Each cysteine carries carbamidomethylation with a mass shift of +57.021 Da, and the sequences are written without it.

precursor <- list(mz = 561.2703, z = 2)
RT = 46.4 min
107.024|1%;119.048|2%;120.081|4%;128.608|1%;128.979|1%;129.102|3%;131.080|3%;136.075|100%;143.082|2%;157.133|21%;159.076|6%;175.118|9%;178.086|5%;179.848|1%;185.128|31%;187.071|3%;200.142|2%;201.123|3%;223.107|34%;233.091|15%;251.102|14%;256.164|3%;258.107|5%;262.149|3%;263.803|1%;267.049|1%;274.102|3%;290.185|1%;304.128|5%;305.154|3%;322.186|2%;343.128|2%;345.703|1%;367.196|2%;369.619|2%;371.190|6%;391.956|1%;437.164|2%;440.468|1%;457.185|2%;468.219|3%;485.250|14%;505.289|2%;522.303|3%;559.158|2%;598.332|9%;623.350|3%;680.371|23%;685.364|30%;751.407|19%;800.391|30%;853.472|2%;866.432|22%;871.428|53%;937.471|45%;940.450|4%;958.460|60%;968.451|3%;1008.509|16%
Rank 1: YSADSIYFR
Confidence: 0.90
Could also be: none
Chemical formula: C52H72N12O16 | Precursor mass error: +6.3 ppm | Matched intensity: 62% | Cleavages seen: 8 of 8 | Source protein: Amine oxidase [copper-containing] 3 (AOC3, Q16853) | Measured neutral mass: 1120.526 Da
Ions assigned: 136.075: imm Y; 958.460: y8; 871.428: y7; 223.107: a2; 800.391: y6; 685.364: y5; 233.091: b2-H2O; 485.250: y3; 251.102: b2; 175.118: y1; 598.332: y4; 159.076: internal-SA; 304.128: b3-H2O; 940.450: y8-H2O; 120.081: imm F; 187.071: internal-AD; 468.219: y3-NH3; 201.123: internal-SI; 131.080: internal-SA-CO; 274.102: internal-SAD; 322.186: y2; 437.164: b4

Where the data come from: Taxon: Homo sapiens. Fragmentation | HCD.